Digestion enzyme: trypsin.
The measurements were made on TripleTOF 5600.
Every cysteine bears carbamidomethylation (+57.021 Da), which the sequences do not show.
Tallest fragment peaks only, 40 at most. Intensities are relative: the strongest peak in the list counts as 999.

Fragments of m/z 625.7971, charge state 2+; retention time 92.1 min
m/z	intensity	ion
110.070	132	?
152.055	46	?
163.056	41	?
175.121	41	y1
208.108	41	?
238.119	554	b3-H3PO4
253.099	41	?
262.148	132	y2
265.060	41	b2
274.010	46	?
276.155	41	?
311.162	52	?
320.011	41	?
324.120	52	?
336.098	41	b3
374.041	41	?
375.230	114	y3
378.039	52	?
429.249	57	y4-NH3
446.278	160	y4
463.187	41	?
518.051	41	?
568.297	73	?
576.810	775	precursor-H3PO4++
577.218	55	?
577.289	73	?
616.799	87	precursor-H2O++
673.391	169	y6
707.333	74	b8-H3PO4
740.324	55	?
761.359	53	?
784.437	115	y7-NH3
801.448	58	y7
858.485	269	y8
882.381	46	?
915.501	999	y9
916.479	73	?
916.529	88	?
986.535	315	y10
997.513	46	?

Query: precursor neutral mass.
Computed: 1249.580 Da. Method: (m/z − 1.00728) × 2.

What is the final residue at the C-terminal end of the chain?
Arginine, written R.

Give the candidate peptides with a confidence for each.
S(ph)PAGGQNLAISR (99%)